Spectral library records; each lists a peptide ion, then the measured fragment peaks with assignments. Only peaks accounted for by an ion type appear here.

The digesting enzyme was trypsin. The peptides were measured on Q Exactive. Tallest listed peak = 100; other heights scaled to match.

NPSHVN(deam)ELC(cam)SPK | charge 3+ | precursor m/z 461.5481
{947.453, 17} "y8"
{848.383, 49} "y7"
{733.355, 47} "y6"
{604.312, 59} "y5"
{542.760, 14} "y9^2"
{491.228, 100} "y4"
{473.218, 14} "y4-H2O"
{439.192, 10} "SHVN(deam) internal"
{352.162, 12} "HVN(deam) internal"
{331.198, 59} "y3"
{322.152, 19} "PSH internal"
{304.141, 11} "PSH-H2O internal"
{302.660, 14} "y5^2"
{244.166, 95} "y2"
{226.155, 14} "y2-H2O"
{195.077, 11} "b2-NH3"
{147.113, 29} "y1"
{133.043, 27} "immonium C(cam)"
{129.102, 21} "y1-H2O"
{110.071, 48} "immonium H"
Confidence: 90%

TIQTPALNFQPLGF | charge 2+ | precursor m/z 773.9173
{839.461, 17} "b8"
{821.452, 10} "b8-H2O"
{671.353, 34} "PALNFQ internal"
{543.293, 32} "PALNF internal"
{541.300, 10} "b5"
{444.245, 23} "b4"
{433.244, 100} "y4"
{396.224, 26} "PALN internal"
{390.177, 16} "NFQ internal"
{343.198, 27} "b3"
{336.192, 21} "y3"
{282.181, 10} "PAL internal"
{268.166, 37} "PLG internal"
{223.108, 39} "y2"
{215.139, 30} "b2"
{187.144, 74} "a2"
{166.086, 35} "y1"
{120.081, 58} "immonium F"
Confidence: 99%

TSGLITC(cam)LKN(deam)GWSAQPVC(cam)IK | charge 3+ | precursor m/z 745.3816
{1501.781, 9} "y13"
{1388.713, 11} "y12"
{1260.606, 30} "y11"
{1145.580, 18} "y10"
{902.479, 18} "y8"
{881.938, 10} "y15^2"
{815.445, 17} "y7"
{727.382, 20} "y6-NH3"
{616.349, 100} "y5"
{454.265, 12} "b5-H2O"
{420.227, 37} "y3"
{375.170, 15} "ITC(cam) internal"
{359.193, 29} "b4"
{357.159, 51} "PVC(cam) internal"
{331.198, 37} "a4"
{274.122, 13} "C(cam)L internal"
{262.085, 12} "TC(cam) internal"
{260.196, 9} "y2"
{246.128, 22} "C(cam)L-CO internal"
{246.109, 49} "b3"
{242.186, 16} "y2-H2O"
{234.090, 8} "TC(cam)-CO internal"
{228.098, 59} "b3-H2O"
{215.140, 11} "IT internal"
{200.103, 11} "AQ internal"
{189.087, 31} "b2"
{171.076, 16} "b2-H2O"
{161.092, 59} "a2"
{159.091, 18} "immonium W"
{147.113, 15} "y1"
{133.043, 13} "immonium C(cam)"
{129.102, 36} "y1-H2O"
Confidence: 99%

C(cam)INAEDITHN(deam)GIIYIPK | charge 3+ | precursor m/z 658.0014
{1156.646, 2} "y10"
{1055.590, 2} "y9"
{918.533, 3} "y8"
{849.941, 2} "y15^2"
{803.503, 2} "y7"
{613.762, 2} "b11^2"
{459.203, 2} "b4"
{430.157, 5} "NAED internal"
{388.165, 5} "b3"
{371.138, 2} "b3-NH3"
{357.250, 4} "y3"
{316.114, 2} "AED internal"
{315.130, 2} "NAE internal"
{274.122, 10} "b2"
{246.127, 100} "a2"
{244.166, 73} "y2"
{227.139, 2} "y2-NH3"
{226.155, 13} "y2-H2O"
{186.088, 5} "NA internal"
{158.093, 3} "NA-CO internal"
{147.113, 13} "y1"
{136.076, 21} "immonium Y"
{133.043, 18} "a1"
{130.086, 3} "y1-NH3"
{129.102, 14} "y1-H2O"
{110.071, 6} "immonium H"
Confidence: 99%